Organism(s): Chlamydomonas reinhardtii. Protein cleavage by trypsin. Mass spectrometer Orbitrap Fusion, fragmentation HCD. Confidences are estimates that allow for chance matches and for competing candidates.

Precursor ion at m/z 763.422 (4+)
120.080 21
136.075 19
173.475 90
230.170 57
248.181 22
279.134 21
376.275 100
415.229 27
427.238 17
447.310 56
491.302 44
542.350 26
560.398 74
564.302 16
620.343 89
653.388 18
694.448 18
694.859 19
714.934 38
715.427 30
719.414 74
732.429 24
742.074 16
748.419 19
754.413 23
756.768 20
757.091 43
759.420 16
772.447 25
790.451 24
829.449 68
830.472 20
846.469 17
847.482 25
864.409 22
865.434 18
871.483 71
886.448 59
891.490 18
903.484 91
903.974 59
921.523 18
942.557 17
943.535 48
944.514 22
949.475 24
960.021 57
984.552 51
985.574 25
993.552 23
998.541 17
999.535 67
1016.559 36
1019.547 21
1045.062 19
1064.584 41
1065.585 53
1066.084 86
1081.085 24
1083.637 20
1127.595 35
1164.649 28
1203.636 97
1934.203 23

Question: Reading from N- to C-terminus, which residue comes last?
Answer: Residue: lysine (K).

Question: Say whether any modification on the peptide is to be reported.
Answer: Yes, it has a TMT 6/10/11-plex tag on the N-terminus, a TMT 6/10/11-plex tag on K10, oxidation on M12 and a TMT 6/10/11-plex tag on K23.

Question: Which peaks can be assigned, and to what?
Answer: 230.170 whole tag, 376.275 y1+, 491.302 y2+, 542.350 b4+, 620.343 y3+, 714.934 b10++, 719.414 y4+, 772.447 b11++, 790.451 y5+, 829.449 b7+, 891.490 y6+, 903.484 b13++, 942.557 b8+, 944.514 y7-H2O+, 960.021 b14++, 1016.559 b15++, 1019.547 y8+, 1045.062 b16++

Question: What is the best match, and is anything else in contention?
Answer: [TMT6plex]-VAAASEAIEK[TMT6plex]DM[Oxidation]DLLGATAVEDK[TMT6plex]
Certainty: near certain
Also possible: none in contention